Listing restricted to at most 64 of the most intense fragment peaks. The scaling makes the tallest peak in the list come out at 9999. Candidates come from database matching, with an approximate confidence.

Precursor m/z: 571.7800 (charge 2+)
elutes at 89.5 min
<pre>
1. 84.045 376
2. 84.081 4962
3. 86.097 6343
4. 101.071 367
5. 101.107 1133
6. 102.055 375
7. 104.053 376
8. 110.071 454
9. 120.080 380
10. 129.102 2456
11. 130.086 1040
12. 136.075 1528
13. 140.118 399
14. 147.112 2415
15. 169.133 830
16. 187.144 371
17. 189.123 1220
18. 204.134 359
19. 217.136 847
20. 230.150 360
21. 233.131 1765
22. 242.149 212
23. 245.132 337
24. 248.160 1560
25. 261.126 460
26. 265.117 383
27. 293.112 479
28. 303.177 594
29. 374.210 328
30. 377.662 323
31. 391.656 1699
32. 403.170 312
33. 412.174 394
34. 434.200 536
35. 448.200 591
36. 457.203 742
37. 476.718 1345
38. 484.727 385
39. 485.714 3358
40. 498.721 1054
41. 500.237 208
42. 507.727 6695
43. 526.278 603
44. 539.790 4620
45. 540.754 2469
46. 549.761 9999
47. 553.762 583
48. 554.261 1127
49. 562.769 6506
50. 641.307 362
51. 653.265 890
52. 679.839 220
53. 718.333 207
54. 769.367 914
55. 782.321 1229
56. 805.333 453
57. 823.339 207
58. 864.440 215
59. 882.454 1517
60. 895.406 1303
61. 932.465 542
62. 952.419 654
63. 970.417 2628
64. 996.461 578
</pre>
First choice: not identified
Measured neutral mass: 1141.545 Da

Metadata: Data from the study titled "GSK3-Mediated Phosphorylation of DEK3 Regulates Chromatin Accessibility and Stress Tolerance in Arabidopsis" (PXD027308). This one is from Arabidopsis thaliana. The peptides result from digestion with trypsin. Spectra from Q Exactive, fragmentation method HCD.